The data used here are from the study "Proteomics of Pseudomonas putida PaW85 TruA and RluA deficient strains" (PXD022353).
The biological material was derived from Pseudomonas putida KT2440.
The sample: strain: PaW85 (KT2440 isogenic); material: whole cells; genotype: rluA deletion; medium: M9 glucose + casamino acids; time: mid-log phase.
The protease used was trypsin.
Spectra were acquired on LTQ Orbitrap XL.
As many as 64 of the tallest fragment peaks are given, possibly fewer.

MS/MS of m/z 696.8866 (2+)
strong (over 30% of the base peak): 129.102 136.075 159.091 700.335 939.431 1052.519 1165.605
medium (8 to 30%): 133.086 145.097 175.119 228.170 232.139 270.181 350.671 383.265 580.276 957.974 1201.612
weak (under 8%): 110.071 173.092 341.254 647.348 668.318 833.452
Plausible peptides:
1. VKLLGVDC[Carbamidomethyl]FVSR [99%]
Modifications: carbamidomethylation on C8
Chemical formula: C62H105N17O17S
Calculated monoisotopic mass: 1391.7595 Da
Error: -0.6 ppm
Protein match: aminomethyltransferase (gcvT-I, Q88P67)
Residues: 177-188
Order not shown by the fragments: G5-D7, C8-S11
What each peak is:
  175.119 y1
  668.318 y5
  939.431 y8
  1052.519 y9
  1165.605 y10
  647.348 y11²⁺
  228.170 b2
  341.254 b3
  270.181 int(LGV)
  383.265 int(LLGV)